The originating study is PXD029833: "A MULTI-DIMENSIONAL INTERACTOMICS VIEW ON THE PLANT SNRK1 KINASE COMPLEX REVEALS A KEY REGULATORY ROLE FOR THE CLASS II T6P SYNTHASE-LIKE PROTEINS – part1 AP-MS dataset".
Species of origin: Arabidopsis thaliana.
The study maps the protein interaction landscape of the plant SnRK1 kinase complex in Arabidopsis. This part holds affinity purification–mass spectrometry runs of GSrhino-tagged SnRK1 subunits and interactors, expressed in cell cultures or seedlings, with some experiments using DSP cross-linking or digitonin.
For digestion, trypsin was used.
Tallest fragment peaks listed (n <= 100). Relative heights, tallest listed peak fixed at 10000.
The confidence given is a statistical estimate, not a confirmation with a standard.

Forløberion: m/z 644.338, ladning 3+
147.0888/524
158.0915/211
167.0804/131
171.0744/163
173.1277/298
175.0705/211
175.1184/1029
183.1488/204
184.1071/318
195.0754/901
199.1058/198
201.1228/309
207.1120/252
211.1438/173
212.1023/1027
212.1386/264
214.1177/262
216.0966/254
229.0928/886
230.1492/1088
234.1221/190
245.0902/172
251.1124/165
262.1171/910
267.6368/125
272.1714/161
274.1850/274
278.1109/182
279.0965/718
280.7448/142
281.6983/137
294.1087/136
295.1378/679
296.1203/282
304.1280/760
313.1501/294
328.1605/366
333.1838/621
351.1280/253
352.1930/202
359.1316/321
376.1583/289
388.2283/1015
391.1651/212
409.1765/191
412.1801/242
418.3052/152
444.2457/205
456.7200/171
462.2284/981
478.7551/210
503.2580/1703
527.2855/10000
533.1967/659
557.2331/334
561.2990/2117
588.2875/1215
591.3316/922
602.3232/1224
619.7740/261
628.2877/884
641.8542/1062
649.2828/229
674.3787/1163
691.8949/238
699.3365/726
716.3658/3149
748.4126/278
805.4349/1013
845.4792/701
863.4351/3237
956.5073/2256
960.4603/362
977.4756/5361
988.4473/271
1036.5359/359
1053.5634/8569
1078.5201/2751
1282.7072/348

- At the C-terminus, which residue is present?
  That is arginine (R).

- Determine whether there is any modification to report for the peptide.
  Nope.

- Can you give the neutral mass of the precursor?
  1929.992 Da, where the mass equals 3 times (m/z − 1.00728).

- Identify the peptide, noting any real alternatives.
    SSFNNVTKPPGQIVEASR - 99%

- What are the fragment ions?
  y1-NH3 158.0915, internal-VT-CO 173.1277, b2 175.0705, y1 175.1184, internal-VT 201.1228, internal-TK-H2O 212.1386, internal-NV 214.1177, internal-NN 229.0928, internal-TK 230.1492, internal-FN-CO 234.1221, internal-FN 262.1171, b3-H2O 304.1280, internal-NNV 328.1605, y3 333.1838, internal-FNN 376.1583, y4 462.2284, y9 2+ 478.7551, y10 2+ 527.2855, b5-NH3 533.1967, y5 561.2990, y11 2+ 591.3316, y12 2+ 641.8542, b6 649.2828, y6 674.3787, y14 2+ 748.4126, y15 2+ 805.4349, y9 956.5073, y10-NH3 1036.5359, y10 1053.5634, y12 1282.7072

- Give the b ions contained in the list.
  b2 and b6.

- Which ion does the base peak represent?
  The ion observed at m/z 527.2855 is y10 2+. It represents the last 10 residues (PPGQIVEASR), charge 2+.

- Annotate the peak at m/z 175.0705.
  m/z 175.0705 is identified as b2, representing the first 2 residues (SS), charge 1+.

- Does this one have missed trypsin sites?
  Count: 0.